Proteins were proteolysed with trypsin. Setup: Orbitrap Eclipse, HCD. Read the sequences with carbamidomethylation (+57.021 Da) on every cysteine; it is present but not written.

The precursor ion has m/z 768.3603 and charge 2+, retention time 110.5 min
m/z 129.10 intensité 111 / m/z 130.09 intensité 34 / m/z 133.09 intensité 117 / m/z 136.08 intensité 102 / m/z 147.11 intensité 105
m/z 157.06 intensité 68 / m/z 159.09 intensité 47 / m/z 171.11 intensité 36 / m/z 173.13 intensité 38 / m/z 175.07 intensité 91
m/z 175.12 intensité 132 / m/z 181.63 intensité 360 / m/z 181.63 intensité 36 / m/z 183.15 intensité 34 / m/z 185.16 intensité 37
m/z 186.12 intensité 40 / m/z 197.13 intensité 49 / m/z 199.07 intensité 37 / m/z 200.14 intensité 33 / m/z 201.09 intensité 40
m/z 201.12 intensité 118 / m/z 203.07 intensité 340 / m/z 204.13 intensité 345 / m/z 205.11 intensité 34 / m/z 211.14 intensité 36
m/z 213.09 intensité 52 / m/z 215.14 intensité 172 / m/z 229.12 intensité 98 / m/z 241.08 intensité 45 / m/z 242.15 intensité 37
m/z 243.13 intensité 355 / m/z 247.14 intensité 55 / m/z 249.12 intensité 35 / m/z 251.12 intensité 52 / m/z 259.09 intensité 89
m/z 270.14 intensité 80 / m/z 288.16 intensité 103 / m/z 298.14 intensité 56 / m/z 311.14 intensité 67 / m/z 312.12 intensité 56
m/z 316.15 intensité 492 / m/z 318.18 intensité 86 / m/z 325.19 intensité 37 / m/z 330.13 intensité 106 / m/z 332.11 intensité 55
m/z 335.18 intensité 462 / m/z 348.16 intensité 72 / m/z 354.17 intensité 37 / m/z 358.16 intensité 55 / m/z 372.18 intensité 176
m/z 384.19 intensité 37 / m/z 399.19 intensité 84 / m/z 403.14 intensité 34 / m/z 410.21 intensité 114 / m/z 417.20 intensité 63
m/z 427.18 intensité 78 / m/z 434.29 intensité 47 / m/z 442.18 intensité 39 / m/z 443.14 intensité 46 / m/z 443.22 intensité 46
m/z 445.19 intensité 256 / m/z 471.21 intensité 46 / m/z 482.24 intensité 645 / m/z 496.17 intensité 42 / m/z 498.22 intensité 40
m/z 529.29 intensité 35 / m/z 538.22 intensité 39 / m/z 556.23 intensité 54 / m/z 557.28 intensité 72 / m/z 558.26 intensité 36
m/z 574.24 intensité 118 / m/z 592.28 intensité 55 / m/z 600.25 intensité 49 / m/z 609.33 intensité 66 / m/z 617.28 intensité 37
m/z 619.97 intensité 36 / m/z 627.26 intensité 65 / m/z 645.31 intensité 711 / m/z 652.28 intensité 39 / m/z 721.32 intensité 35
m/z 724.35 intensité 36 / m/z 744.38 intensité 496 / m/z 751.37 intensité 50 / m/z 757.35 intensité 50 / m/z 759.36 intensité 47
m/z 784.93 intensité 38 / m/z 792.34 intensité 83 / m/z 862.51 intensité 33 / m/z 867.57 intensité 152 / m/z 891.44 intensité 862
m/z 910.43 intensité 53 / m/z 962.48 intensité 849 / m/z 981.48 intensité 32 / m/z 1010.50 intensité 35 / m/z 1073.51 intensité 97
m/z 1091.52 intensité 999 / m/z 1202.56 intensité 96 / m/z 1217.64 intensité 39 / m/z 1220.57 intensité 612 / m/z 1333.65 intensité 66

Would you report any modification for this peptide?
No, nothing to report.

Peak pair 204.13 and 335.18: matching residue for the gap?
Difference 131.05, in line with methionine (M) (residue mass 131.04).

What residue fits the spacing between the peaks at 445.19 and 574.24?
The difference is 129.05, which corresponds to glutamate (E), residue mass 129.04.

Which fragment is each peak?
147.11 is y1, 204.13 is y2, 335.18 is y3, 482.24 is y4, 645.31 is y5, 744.38 is y6, 891.44 is y7, 962.48 is y8, 1091.52 is y9, 1220.57 is y10, 1333.65 is y11, 203.07 is b2, 316.15 is b3, 445.19 is b4, 574.24 is b5, 792.34 is b7, 129.10 is y1-H2O, 130.09 is y1-NH3, 186.12 is y2-H2O, 1073.51 is y9-H2O, 1202.56 is y10-H2O, 298.14 is b3-H2O, 427.18 is b4-H2O, 556.23 is b5-H2O, 627.26 is b6-H2O, 175.07 is a2, 288.16 is a3, 417.20 is a4, 759.36 is precursor-H2O^2, 201.09 is EA internal, 201.12 is DL-CO internal, 215.14 is LE-CO internal, 229.12 is DL internal, 241.08 is EE-H2O internal, 243.13 is LE internal, 247.14 is FV internal, 259.09 is EE internal, 311.14 is YF internal, 312.12 is EEA-H2O internal, 318.18 is AFV internal, 330.13 is EEA internal, 348.16 is EAF internal, 354.17 is LEE-H2O internal, 358.16 is DLE internal, 372.18 is LEE internal, 410.21 is FVY internal, 442.18 is YFM internal, 443.22 is LEEA internal, 557.28 is FVYF internal, 136.08 is imm Y

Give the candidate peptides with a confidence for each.
SDLEEAFVYFMGK (99%)

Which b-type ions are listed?
b2, b3, b4, b5 and b7.

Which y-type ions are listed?
y1, y2, y3, y4, y5, y6, y7, y8, y9, y10 and y11.